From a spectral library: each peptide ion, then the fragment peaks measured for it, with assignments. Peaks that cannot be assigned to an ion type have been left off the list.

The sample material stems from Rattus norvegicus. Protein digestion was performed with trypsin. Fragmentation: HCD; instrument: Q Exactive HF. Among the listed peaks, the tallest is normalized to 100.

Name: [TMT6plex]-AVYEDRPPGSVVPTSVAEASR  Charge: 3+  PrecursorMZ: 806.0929
175.1191 72 y_1
230.1704 96 intact tag
245.1240 18 y_2-NH3
301.2076 42 b_1
333.1884 52 y_3
400.2766 34 b_2
482.2589 100 b_6++
563.3396 19 b_3
692.3836 45 b_4
700.8768 23 b_11++
727.3898 37 y_15++
750.4077 74 b_12++
800.0925 51 precursor-H2O+++
862.9523 56 y_17++
892.9722 19 b_15++
917.4700 80 y_9
942.5101 20 b_16++
946.4818 29 b_6-NH3
978.0294 23 b_17++
1009.0032 40 y_19++
1042.5455 43 b_18++
1058.5352 34 y_20++
1453.7717 57 y_15
How sure: very strong

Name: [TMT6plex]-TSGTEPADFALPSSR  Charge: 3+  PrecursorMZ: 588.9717
102.0556 23 E immonium
112.0873 12 R-NH3 immonium
120.0813 92 F immonium
158.0923 12 y_1-NH3
175.1194 78 y_1
230.1707 68 intact tag
284.1241 61 internal PAD
429.2090 13 y_4-NH3
446.2368 88 y_4
558.3040 10 b_4-H2O
559.3226 36 y_5
576.3197 22 b_4
630.3581 38 y_6
705.3633 100 b_5
777.4282 30 y_7
892.4568 37 y_8
963.4885 15 y_9
988.4800 39 b_8
How sure: very strong

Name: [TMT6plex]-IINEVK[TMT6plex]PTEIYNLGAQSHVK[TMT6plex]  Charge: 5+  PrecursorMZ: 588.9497
101.0716 9 Q immonium
102.0557 7 E immonium
110.0718 10 H immonium
136.0760 44 Y immonium
171.1130 5 internal LG
181.0976 9 internal PT-H2O
199.1083 5 internal PT
200.1035 5 internal AQ
228.1348 5 internal IN
230.1709 33 intact tag
278.1133 8 internal YN
306.7064 6 y_3++
310.1405 12 internal PTE-H2O
328.1516 11 internal PTE
343.2547 13 b_1
350.2201 8 y_4++
376.2762 39 y_1
405.2493 5 y_5-H2O++
449.7716 8 y_6++
456.3397 8 b_2
475.3449 21 y_2
478.2811 47 y_7++
526.3116 5 y_8-NH3++
534.8224 23 y_8++
570.3818 11 b_3
578.3806 100 b_6++
583.3320 9 y_9-NH3++
591.8438 25 y_9++
612.4071 14 y_3
655.4371 10 internal VK[TMT6plex]PT
664.8681 7 y_10-NH3++
673.3796 17 y_10++
677.4318 5 b_8++
699.4319 37 b_4
721.4069 8 y_11-NH3++
741.9521 52 b_9++
798.4958 31 b_5
880.0241 5 b_11++
937.0483 7 b_12++
955.5544 7 y_7
How sure: very strong

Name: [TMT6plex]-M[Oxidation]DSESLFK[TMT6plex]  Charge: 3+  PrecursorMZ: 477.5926
102.0556 7 E immonium
104.0534 15 M immonium
120.0812 36 F immonium
230.1707 40 intact tag
262.1757 5 y_2++
376.2762 100 y_1
428.2328 4 b_2-CH4SO
506.3212 6 y_2-NH3
523.3452 65 y_2
579.2638 7 b_3
644.3118 7 b_4-CH4SO
680.3124 4 a_4
708.3087 11 b_4
723.4672 5 y_4
731.3430 10 b_5-CH4SO
777.3307 14 b_5-H2O
795.3402 16 b_5
How sure: very strong

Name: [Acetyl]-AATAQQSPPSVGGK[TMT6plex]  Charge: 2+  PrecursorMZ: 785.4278
101.0717 3 Q immonium
145.0977 4 internal AT-CO
155.0819 2 internal AT-H2O
157.0979 2 a_2
173.0924 5 internal AT
185.0924 11 b_2
200.1036 7 internal AQ
216.0982 5 internal QS
230.1707 4 intact tag
257.1245 8 internal QQ
258.1452 3 a_3
264.1349 2 internal SPP-H2O
268.1294 35 b_3-H2O
282.1455 2 internal SPP
286.1397 22 b_3
301.1517 7 internal TAQ
326.1466 6 internal QQS-H2O
339.1668 47 b_4-H2O
344.1564 8 internal QQS
357.1771 20 b_4
372.1899 3 internal ATAQ
376.2757 4 y_1
381.2149 3 internal PPSV
415.1942 3 internal AQQS
429.2094 2 internal TAQQ
433.2971 7 y_2
435.7670 34 y_7++
467.2278 5 b_5-H2O
485.2377 4 b_5
490.3198 45 y_3
589.3858 8 y_4
613.2960 6 b_6
676.4196 8 y_5
682.3226 2 b_7-H2O
700.3251 7 b_7
773.4728 23 y_6
852.5184 3 y_7-H2O
870.5263 100 y_7
957.5596 35 y_8
1067.6045 2 y_9-H2O
1068.5950 6 y_9-NH3
1085.6160 8 y_9
1196.6561 3 y_10-NH3
1213.6780 4 y_10
How sure: very strong